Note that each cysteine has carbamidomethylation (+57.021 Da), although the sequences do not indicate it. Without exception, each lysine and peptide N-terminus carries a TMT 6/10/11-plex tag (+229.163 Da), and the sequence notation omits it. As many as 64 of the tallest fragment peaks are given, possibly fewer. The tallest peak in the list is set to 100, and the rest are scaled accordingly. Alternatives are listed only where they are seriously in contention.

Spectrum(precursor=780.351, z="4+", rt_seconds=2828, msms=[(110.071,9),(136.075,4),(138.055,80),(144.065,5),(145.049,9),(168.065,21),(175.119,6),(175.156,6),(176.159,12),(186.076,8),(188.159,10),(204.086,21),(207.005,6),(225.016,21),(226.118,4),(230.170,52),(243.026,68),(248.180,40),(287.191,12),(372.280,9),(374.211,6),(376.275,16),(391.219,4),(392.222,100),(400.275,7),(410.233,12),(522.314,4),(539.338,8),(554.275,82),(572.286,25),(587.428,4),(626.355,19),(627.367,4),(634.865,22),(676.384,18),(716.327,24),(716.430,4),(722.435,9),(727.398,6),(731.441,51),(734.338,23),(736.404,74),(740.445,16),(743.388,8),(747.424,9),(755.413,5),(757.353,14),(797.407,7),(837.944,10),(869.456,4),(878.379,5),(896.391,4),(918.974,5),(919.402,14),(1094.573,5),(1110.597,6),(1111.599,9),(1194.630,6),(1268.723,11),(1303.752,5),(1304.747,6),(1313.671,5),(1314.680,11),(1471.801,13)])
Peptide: GINESYK plus an N-glycan near 1849 Da; its composition is open, taking the precursor as the M+1 isotope peak
Match confidence: 90%
Measured neutral mass: 3117.375 Da
Fragment assignments: 136.075 [imm(Y)], 138.055 [HexNAc fragment], 144.065 [HexNAc fragment], 168.065 [HexNAc-2H2O], 186.076 [HexNAc-H2O], 204.086 [HexNAc], 230.170 [whole tag], 287.191 [b1], 372.280 [a2], 376.275 [y1], 400.275 [b2], 522.314 [y2-NH3], 539.338 [y2], 634.865 [Y0++], 736.404 [Y1++], 755.413 [y4], 837.944 [Y2++], 869.456 [y5], 918.974 [Y3++], 1268.723 [Y0], 1471.801 [Y1]

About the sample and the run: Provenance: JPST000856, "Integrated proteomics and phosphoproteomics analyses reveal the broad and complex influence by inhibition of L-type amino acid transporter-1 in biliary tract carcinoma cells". Material from Homo sapiens was analysed. Cells treated with JPH203 for 1 day; proteins digested, TMT-labelled, phosphopeptides enriched by immobilized metal affinity chromatography (IMAC) or whole proteome analysed; fractionated; LC-MS/MS on Q Exactive with MS2-based TMT quantitation. Recorded for this sample: strain: KKU-213; material: biliary tract cancer cells; extract: IMAC phosphopeptide enrichment. Digested with trypsin. Run on Q Exactive.